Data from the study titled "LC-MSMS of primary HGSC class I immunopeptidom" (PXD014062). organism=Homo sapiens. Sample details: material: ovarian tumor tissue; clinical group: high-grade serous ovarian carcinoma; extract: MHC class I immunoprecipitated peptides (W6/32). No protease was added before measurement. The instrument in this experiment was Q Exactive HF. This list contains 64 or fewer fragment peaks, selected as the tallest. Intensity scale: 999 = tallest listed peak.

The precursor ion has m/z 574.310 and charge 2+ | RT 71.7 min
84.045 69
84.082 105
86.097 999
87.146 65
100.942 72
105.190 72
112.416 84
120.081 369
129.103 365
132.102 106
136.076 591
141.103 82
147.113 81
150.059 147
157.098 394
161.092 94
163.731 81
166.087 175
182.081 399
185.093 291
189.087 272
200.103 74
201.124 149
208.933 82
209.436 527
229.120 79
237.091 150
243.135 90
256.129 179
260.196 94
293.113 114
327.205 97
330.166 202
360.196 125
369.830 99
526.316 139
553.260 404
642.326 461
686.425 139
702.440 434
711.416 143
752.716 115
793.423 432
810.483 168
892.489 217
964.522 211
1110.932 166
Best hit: SPAVSRLVTSM
Match probability: 0.99
Mods: none
Formula: C48H86N14O16S
Matched intensity: 31%
Bond coverage: 7 of 10
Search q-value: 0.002
Protein: Mucin-16 (MUC16, Q8WXI7)
Organism: Homo sapiens
Explained peaks:
  86.097 Imm-L/I
  150.059 y1
  157.098 a2
  185.093 b2
  237.091 y2
  256.129 b3
  711.416 b7
  793.423 y7
  810.483 b8
  892.489 y8